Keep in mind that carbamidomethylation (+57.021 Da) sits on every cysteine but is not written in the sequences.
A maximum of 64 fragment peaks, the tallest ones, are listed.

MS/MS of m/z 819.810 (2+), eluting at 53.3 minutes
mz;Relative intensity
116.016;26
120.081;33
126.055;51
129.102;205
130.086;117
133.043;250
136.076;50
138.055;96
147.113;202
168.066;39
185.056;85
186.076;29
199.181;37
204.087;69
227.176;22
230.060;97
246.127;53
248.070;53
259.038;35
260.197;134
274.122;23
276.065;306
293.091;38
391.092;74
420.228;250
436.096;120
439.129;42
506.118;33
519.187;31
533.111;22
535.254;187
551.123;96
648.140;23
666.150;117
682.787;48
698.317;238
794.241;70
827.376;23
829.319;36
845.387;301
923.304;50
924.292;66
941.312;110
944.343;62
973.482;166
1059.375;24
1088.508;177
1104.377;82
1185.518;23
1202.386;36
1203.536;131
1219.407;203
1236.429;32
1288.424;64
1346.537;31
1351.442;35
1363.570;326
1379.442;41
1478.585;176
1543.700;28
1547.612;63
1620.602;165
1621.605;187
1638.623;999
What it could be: {"CDCDDKFYDCLK": "strong, 90%"}
Mods: only the fixed ones
Molecular formula: C67H99N17O25S3
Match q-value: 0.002
Specificity: one end was not made by the enzyme
Stretches of unproven order: none
Assignments:
| m/z | ion |
|---|---|
| 1638.623 | precursor |
| 1363.570 | y10 |
| 276.065 | b2 |
| 845.387 | y6 |
| 133.043 | a1 |
| 420.228 | y3 |
| 698.317 | y5 |
| 129.102 | y1-H2O |
| 1219.407 | b9 |
| 147.113 | y1 |
| 535.254 | y4 |
| 1088.508 | y8 |
| 1478.585 | y11 |
| 973.482 | y7 |
| 260.197 | y2 |
| 1203.536 | y9 |
| 436.096 | b3 |
| 666.150 | b5 |
| 130.086 | y1-NH3 |
| 941.312 | b7 |
| 551.123 | b4 |
| 1104.377 | b8 |
| 391.092 | DCD internal |
| 794.241 | b6 |
| 924.292 | b7-NH3 |
| 248.070 | a2 |
| 246.127 | CL-CO internal |
| 136.076 | immonium Y |
| 923.304 | b7-H2O |
| 439.129 | YDC internal |
| 1379.442 | b10 |
| 1202.386 | b9-NH3 |
| 1351.442 | a10 |
| 120.081 | immonium F |
| 506.118 | DCDD internal |
| 1346.537 | y10-NH3 |
| 519.187 | CDDK internal |
| 274.122 | CL internal |
| 827.376 | y6-H2O |
| 648.140 | b5-H2O |
| 1185.518 | y9-H2O |
| 533.111 | b4-H2O |

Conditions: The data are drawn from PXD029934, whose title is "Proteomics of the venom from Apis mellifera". Taxon: Apis mellifera. Sample details: material: crude venom. The digesting enzyme was trypsin. The experiment used Q Exactive HF-X as its mass spectrometer.